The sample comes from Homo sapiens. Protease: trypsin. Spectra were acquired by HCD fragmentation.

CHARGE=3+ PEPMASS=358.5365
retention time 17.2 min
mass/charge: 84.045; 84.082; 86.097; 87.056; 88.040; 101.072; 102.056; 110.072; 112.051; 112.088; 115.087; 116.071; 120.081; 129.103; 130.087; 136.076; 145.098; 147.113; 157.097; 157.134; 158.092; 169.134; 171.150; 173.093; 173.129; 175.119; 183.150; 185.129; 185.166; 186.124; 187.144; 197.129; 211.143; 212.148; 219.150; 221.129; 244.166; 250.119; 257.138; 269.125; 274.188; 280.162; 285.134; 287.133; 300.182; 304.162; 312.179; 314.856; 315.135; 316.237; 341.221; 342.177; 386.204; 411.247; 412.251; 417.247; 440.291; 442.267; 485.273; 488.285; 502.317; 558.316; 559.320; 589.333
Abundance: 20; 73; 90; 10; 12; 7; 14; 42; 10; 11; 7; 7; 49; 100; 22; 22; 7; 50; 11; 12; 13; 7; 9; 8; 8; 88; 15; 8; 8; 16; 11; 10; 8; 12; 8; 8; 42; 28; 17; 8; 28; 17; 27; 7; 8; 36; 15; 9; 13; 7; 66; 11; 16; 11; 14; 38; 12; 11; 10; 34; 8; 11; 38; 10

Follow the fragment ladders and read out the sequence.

In neutral form, the 3+ precursor at m/z 358.5365 has a mass of 1072.588 Da.

y series, read from the C-terminus, starting from water plus a proton (19.018):
y1 175.119: +156.101 = R
y2 304.162: +129.043 = E
y3 417.247: +113.085 = L/I
y4 488.285: +71.038 = A
y5 589.333: +101.048 = T
Remaining mass between the last y ion and MH+: 484.26 = an unassigned stretch

b-ion series, N-terminus onward, starting at 1.007 (a proton):
b 386.204: +385.197 = an unassigned stretch
b 485.273: +99.069 = V

These steps get as far as <385.197>VTALER, leaving the gaps open. Each L may be isoleucine.

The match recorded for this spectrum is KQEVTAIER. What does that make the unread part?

385.197: KQE, 385.196 by calculation
Calculated mass 1072.588 Da; observed 1072.588 Da.

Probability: 99%
Ion assignments:
84.045,imm E-H2O
84.082,imm K-NH3
86.097,imm L/I
101.072,imm Q
102.056,imm E
112.088,imm R-NH3
158.092,y(1)-NH3
175.119,y(1)
287.133,y(2)-NH3
304.162,y(2)
386.204,b(3)
417.247,y(3)
485.273,b(4)
488.285,y(4)
589.333,y(5)